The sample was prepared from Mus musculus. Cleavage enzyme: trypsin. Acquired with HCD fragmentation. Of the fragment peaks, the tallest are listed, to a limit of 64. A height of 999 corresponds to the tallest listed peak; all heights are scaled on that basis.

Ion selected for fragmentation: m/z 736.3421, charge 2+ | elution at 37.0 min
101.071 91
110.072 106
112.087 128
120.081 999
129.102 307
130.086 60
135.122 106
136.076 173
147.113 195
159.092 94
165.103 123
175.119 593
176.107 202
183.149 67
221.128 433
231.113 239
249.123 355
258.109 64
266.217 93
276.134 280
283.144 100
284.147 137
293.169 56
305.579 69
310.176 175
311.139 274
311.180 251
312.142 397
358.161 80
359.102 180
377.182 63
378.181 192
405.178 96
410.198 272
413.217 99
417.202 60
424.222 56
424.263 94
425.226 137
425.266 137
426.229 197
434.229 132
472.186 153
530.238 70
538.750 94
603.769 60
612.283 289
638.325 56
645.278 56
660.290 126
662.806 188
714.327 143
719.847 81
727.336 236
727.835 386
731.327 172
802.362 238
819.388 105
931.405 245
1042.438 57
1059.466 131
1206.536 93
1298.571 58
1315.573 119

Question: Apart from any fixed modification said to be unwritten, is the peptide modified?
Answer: No, none to report.

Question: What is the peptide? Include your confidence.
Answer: FTFQEAANECRR
P(correct): 0.99
Also possible: none found

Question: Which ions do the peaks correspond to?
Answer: {"101.071": "immonium Q", "112.087": "immonium R-NH3", "120.081": "immonium F", "175.119": "y1", "221.128": "a2", "231.113": "b2-H2O", "249.123": "b2", "258.109": "QE internal", "276.134": "FQ internal", "377.182": "TFQ internal", "378.181": "b3-H2O", "405.178": "FQE internal", "410.198": "y7 2+", "417.202": "y3-NH3", "434.229": "y3", "530.238": "y9-NH3 2+", "538.750": "y9 2+", "603.769": "y10-NH3 2+", "612.283": "y10 2+", "660.290": "y5-NH3", "662.806": "y11 2+", "727.336": "precursor-H2O 2+", "727.835": "precursor-NH3 2+", "731.327": "y6-NH3", "802.362": "y7-NH3", "819.388": "y7", "931.405": "y8-NH3", "1059.466": "y9-NH3", "1206.536": "y10-NH3"}

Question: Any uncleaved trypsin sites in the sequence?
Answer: 1, on the C-terminal side of R11.

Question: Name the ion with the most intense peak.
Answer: m/z 120.081 is identified as immonium F, representing the immonium ion of phenylalanine.

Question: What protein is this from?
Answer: Aggrecan core protein (Acan, Q61282), residues 264 to 275.